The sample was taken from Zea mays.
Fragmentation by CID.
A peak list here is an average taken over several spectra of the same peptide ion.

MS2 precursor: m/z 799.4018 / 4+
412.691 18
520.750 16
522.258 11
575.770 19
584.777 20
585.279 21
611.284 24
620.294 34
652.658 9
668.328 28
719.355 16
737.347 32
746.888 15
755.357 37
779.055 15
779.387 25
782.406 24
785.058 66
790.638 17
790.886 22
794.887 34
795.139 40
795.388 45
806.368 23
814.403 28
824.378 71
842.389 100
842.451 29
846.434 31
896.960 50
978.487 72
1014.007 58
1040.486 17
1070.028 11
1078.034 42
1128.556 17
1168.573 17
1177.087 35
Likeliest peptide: IHTTSQSSPTQAYTQAINDLDKELEYLK
Estimated probability: 0.90
Mods: none; Chemical formula: C139H220N36O50; Backbone bonds with an ion: 11 of 27
Peaks accounted for: 746.888 (y12++), 782.406 (y13++), 846.434 (y14++), 896.960 (y15++), 978.487 (y16++), 652.658 (y16+++), 1014.007 (y17++), 1078.034 (y18++), 1128.556 (y19++), 1177.087 (y20++), 785.058 (y20+++), 668.328 (b6), 755.357 (b7), 842.389 (b8), 1040.486 (b10), 520.750 (b10++), 584.777 (b11++), 620.294 (b12++), 522.258 (b5-H2O), 737.347 (b7-H2O), 824.378 (b8-H2O), 412.691 (b8-H2O++), 575.770 (b11-H2O++), 611.284 (b12-H2O++), 814.403 (a8), 794.887 (parent-H2O++++), 795.139 (parent-NH3++++), 585.279 (b11++ iso1), 795.388 (parent-NH3++++ iso1)